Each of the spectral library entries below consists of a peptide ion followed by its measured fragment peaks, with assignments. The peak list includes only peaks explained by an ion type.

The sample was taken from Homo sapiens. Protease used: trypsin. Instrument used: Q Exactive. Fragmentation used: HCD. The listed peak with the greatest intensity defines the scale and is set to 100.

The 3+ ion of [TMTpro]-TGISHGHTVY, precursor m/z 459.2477
110.072 100 immonium H
136.076 38 immonium Y
167.093 23 internal-HG-CO
173.128 12 internal-IS-CO
182.081 22 y1
195.088 21 internal-HG
197.103 3 internal-SH-CO
201.124 3 internal-IS
211.119 2 internal-HT-CO
221.103 8 internal-HT-H2O
225.098 6 internal-SH
239.114 4 internal-HT
278.124 10 internal-GHT-H2O
281.150 4 y2
282.119 5 internal-SHG
296.136 6 internal-GHT
305.214 8 intact tag
338.181 2 internal-ISH
391.728 4 b5-H2O²⁺
395.203 2 internal-GISH
400.733 7 b5²⁺
406.262 16 b1
419.178 3 internal-SHGH
429.244 20 b6²⁺
435.288 2 a2
445.273 5 b2-H2O
463.283 60 b2
488.768 2 b7-H2O²⁺
497.773 13 b7²⁺
501.244 2 y4-H2O
539.291 18 b8-H2O²⁺
548.298 2 b8²⁺
548.373 16 a3
576.367 24 b3
635.404 2 a4
645.387 7 b4-H2O
663.399 29 b4
772.462 6 a5
782.447 3 b5-H2O
800.459 12 b5
839.472 4 b6-H2O
857.479 20 b6
Confidence: 0.99

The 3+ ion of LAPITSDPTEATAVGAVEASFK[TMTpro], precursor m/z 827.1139
102.055 9 immonium E
120.081 15 immonium F
157.134 9 a2
185.129 10 b2
228.134 21 internal-AVG
282.181 15 b3
294.181 10 internal-PIT-H2O
299.172 3 internal-AVGA
300.155 5 internal-AVE
305.214 10 intact tag
310.140 5 internal-PTE-H2O
312.191 15 internal-PIT
328.150 7 internal-PTE
329.182 4 internal-TAVG
357.177 5 internal-GAVE
367.270 4 a4
395.265 5 b4
399.188 10 internal-PTEA
399.222 3 internal-PITS
451.320 100 y1
496.313 4 b5
500.234 4 internal-PTEAT
514.251 40 internal-PITSD
571.273 8 internal-PTEATA
598.389 60 y2
667.409 4 y3-H2O
685.421 64 y3
698.373 5 b7
738.446 5 y4-H2O
756.458 42 y4
867.490 8 y5-H2O
885.500 29 y5
984.568 8 y6
1025.515 4 b10
1096.550 5 b11
1112.629 6 y8
1179.590 4 b12-H2O
1197.598 4 b12
1250.624 3 b13-H2O
1268.635 6 b13
Confidence: 0.99

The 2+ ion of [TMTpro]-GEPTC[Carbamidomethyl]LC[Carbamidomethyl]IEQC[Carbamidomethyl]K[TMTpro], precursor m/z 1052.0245
101.071 3 immonium Q
199.107 3 internal-PT
246.126 9 internal-C[Carbamidomethyl]L-CO
274.121 9 internal-C[Carbamidomethyl]L
305.213 38 intact tag
334.241 4 a1
341.127 10 internal-PTC[Carbamidomethyl]-H2O
359.137 13 internal-PTC[Carbamidomethyl]
362.235 34 b1
403.162 3 internal-C[Carbamidomethyl]IE
434.152 6 internal-C[Carbamidomethyl]LC[Carbamidomethyl]
451.319 41 y1
463.282 39 a2
472.221 12 internal-PTC[Carbamidomethyl]L
491.277 100 b2
588.329 8 b3
611.349 44 y2
632.251 11 internal-PTC[Carbamidomethyl]LC[Carbamidomethyl]
661.382 6 a4
671.362 3 b4-H2O
689.376 21 b4
721.396 5 y3-H2O
722.382 16 y3-NH3
739.407 30 y3
745.334 6 internal-PTC[Carbamidomethyl]LC[Carbamidomethyl]I
821.413 13 a5
849.407 29 b5
868.449 34 y4
934.495 11 a6
962.491 18 b6
981.533 13 y5
1094.528 12 a7
1122.521 30 b7
1141.562 17 y6
1207.617 6 a8
1235.609 12 b8
1254.647 6 y7
1364.647 14 b9
1414.677 5 y8
1492.700 7 b10
1612.778 14 y10
Confidence: 0.90

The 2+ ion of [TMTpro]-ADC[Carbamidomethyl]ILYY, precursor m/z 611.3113
136.076 100 immonium Y
182.081 7 y1
305.214 3 intact tag
345.145 8 y2
348.257 2 a1
376.251 8 b1
491.278 26 b2
623.314 17 a3
651.309 69 b3
736.398 20 a4
764.393 32 b4
849.483 3 a5
877.477 8 b5
Confidence: 0.99

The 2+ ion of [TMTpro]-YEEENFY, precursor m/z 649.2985
102.055 20 immonium E
120.081 100 immonium F
136.076 31 immonium Y
182.081 7 y1
226.082 4 internal-EN-H2O
241.082 6 internal-EE-H2O
244.092 2 internal-EN
259.092 2 internal-EE
305.214 13 intact tag
329.149 4 y2
440.282 9 a1
468.277 24 b1
569.325 4 a2
597.319 23 b2
698.366 6 a3
708.353 2 b3-H2O
726.362 24 b3
827.409 7 a4
855.404 20 b4
941.451 4 a5
969.447 12 b5
Confidence: 0.95